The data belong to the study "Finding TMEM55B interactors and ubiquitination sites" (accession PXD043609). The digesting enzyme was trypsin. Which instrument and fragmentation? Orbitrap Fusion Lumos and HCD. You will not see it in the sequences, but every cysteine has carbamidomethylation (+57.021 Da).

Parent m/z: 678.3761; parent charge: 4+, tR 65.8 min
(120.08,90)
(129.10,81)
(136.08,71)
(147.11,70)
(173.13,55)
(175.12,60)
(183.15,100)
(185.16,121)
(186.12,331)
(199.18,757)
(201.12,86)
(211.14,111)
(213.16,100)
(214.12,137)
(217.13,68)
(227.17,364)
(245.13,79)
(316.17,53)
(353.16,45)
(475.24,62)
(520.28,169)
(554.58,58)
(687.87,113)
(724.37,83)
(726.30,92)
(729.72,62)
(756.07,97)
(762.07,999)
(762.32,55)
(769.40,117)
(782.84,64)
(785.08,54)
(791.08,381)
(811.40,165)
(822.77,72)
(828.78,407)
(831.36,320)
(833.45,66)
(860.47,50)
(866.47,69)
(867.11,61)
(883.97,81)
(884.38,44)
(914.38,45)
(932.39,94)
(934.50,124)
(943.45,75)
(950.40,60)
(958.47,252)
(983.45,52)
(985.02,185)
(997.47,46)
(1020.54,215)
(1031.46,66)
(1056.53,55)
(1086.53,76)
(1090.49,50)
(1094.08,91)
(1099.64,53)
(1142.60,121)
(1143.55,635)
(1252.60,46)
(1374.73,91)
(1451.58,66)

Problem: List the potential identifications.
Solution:
  IILSPFATTTKYPTFQDRPVSSLK - very strong, 99%

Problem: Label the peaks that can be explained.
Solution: 120.08 immonium F | 129.10 y1-H2O | 136.08 immonium Y | 147.11 y1 | 173.13 LS-CO internal | 199.18 a2 | 201.12 LS internal | 217.13 PF-CO internal | 227.17 b2 | 245.13 PF internal | 316.17 PFA internal | 687.87 y12++ | 729.72 y19+++ | 762.07 y20+++ | 769.40 y13++ | 791.08 y21+++ | 828.78 y22+++ | 833.45 y14++ | 866.47 y23+++ | 883.97 y15++ | 934.50 y16++ | 985.02 y17++ | 1020.54 y18++ | 1094.08 y19++ | 1142.60 y20++ | 1374.73 y12

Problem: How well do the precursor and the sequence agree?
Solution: The calculated m/z comes out at 678.3758, for an error of +0.4 ppm.